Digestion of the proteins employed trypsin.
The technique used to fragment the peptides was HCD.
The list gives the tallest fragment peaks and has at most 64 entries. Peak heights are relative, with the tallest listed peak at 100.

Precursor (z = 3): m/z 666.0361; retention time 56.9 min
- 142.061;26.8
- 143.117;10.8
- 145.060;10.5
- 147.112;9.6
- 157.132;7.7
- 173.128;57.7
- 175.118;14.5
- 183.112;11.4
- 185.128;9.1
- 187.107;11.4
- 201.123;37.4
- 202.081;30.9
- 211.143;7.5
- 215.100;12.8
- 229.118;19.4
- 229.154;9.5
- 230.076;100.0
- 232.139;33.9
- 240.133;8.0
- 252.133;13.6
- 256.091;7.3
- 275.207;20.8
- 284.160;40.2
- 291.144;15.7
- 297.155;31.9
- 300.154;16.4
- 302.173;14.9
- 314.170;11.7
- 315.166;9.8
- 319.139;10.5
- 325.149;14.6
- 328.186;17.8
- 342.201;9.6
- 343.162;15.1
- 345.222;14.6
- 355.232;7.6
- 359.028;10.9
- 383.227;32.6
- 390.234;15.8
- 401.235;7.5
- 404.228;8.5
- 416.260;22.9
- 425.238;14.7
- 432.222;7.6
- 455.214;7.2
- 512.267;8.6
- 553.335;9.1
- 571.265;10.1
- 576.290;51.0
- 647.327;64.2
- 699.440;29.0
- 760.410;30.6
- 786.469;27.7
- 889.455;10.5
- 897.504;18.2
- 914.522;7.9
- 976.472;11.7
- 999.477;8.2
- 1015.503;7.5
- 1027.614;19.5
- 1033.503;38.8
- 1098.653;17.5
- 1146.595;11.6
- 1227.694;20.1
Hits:
* [Carbamidomethyl]-DGLLDVVEALQSPLVDKK [leaning, 70%]
Precursor neutral mass: 1995.086 Da
Assigned peaks:
* 230.08 = b(2)
* 202.08 = a(2)
* 699.44 = y(6)
* 786.47 = y(7)
* 275.21 = y(2)
* 1227.69 = y(11)
* 1027.61 = y(9)
* 897.50 = y(8)-NH3
* 328.19 = int. LDV
* 1098.65 = y(10)
* 300.15 = int. VEA
* 390.23 = y(3)
* 343.16 = b(3)
* 425.24 = int. PLVD
* 325.15 = b(3)-H2O
* 314.17 = int. DVV
* 187.11 = y(3)-NH3^2
* 145.06 = a(1)
* 571.27 = b(5)
* 315.17 = a(3)
* 147.11 = y(1)
* 342.20 = int. LLD
* 553.34 = int. PLVDK
* 914.52 = y(8)